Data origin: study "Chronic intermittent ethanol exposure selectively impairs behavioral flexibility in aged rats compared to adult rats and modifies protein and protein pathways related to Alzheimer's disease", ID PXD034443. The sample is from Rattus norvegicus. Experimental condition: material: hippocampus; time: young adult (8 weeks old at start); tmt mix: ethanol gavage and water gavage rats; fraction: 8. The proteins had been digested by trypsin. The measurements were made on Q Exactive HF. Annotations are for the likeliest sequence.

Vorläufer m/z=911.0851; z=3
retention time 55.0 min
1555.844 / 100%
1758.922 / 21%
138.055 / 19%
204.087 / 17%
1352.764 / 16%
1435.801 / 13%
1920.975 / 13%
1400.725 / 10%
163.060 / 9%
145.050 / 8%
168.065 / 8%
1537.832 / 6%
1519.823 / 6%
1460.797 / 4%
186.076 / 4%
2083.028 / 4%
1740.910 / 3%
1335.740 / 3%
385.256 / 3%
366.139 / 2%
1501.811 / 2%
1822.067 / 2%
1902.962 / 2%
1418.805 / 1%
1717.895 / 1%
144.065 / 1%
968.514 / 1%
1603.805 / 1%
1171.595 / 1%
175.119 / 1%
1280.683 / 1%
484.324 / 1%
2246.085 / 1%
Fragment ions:
- 175.119: y1 +R
- 385.256: y3 +PI
- 484.324: y4 +V
- 968.514: b5
- 138.055: oxonium HexNAc fragment
- 144.065: oxonium HexNAc fragment
- 168.065: oxonium HexNAc-2H2O
- 186.076: oxonium HexNAc-H2O
- 204.087: oxonium HexNAc
- 366.139: oxonium HexHexNAc
- 1352.764: Y0
- 1555.844: Y1
- 1758.922: Y2
- 1920.975: Y3
- 2083.028: Y4
Peptide candidates:
- [TMTpro]-N[Glycan:HexNAc2Hex6]YTWVPIR	probable
Precursor error: +0.2 ppm; Bond coverage: 3 of 7; From protein: Voltage-dependent calcium channel subunit alpha-2/delta-2 (Cacna2d2, Q8CFG6); Taxon: Rattus norvegicus; Stretches of unproven order: N1-W4, P6-I7